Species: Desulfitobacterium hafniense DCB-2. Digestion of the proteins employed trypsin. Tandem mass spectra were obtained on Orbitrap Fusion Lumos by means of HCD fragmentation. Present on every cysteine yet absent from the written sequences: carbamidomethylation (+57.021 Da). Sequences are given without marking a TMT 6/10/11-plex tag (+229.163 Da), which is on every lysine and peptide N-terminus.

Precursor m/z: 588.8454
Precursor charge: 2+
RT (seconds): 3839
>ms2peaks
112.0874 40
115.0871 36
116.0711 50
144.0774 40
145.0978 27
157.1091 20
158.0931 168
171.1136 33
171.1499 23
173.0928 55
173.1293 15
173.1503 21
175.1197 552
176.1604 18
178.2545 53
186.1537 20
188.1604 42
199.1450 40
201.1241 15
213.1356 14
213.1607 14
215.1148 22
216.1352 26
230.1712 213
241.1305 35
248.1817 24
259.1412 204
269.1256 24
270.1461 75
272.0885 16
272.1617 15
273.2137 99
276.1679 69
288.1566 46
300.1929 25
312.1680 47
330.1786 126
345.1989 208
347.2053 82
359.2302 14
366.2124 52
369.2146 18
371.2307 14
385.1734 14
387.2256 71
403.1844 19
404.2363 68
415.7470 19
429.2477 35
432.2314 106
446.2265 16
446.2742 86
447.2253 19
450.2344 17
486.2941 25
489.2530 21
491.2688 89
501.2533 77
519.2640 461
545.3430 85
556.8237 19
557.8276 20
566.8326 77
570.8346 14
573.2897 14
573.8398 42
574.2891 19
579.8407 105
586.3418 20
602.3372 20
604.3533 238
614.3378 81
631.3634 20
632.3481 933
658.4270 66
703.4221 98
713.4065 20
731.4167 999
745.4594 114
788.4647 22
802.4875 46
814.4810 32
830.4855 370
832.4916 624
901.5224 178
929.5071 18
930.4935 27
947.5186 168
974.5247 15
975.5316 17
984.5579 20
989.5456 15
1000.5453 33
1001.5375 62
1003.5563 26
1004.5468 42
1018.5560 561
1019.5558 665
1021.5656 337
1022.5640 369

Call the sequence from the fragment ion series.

The precursor, m/z 588.8454 with charge state 2+, has neutral mass 1175.676 Da.

From a start of water plus a proton (19.018), the y ions read from the C-terminal end:
y1 175.1197: +156.1019 = R
y2 276.1679: +101.0482 = T
y3 347.2053: +71.0374 = A
y4 446.2742: +99.0689 = V
y5 545.3430: +99.0688 = V
y6 658.4270: +113.0840 = L/I
y7 745.4594: +87.0324 = S
y8 832.4916: +87.0322 = S
The gap from the last y ion to the whole peptide (MH+) is 344.19, which corresponds to D with the terminal +229.16

b ions read from the N-terminal end; the starting point is a proton (1.007):
b1 345.1989: +344.1916 = D with the terminal +229.16
b2 432.2314: +87.0325 = S
b3 519.2640: +87.0326 = S
b4 632.3481: +113.0841 = L/I
b5 731.4167: +99.0686 = V
b6 830.4855: +99.0688 = V
b7 901.5224: +71.0369 = A
Whole peptide (MH+, less water) minus the last b ion: 257.15 = a gap (could be R + T, in either order)

The matched sequence, DSSIVVATR, has a theoretical mass of 1175.671 Da. The mass differences alone cannot distinguish L from I.

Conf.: 0.99
Peak annotations: Imm-R-NH3 (112.0874), internal-AT-CO (145.0978), y1-H2O (157.1091), y1-NH3 (158.0931), internal-VA (171.1136), internal-VV-CO (171.1499), internal-AT (173.0928), internal-SI-CO (173.1293), y1 (175.1197), internal-VV (199.1450), internal-SI (201.1241), internal-IV (213.1607), cleaved tag (230.1712), y2-NH3 (259.1412), internal-SSI-H2O (270.1461), internal-VAT (272.1617), y2 (276.1679), internal-SSI (288.1566), internal-SIV (300.1929), y3-NH3 (330.1786), b1 (345.1989), y3 (347.2053), internal-VVAT (371.2307), internal-SSIV (387.2256), a2 (404.2363), y4-NH3 (429.2477), b2 (432.2314), y4 (446.2742), a3 (491.2688), b3-H2O (501.2533), b3 (519.2640), y5 (545.3430), precursor-H2O^2+ (579.8407), a4 (604.3533), b4-H2O (614.3378), b4 (632.3481), y6 (658.4270), a5 (703.4221), b5-H2O (713.4065), b5 (731.4167), y7 (745.4594), a6 (802.4875), y8-H2O (814.4810), b6 (830.4855), y8 (832.4916), b7 (901.5224), b8-H2O (984.5579)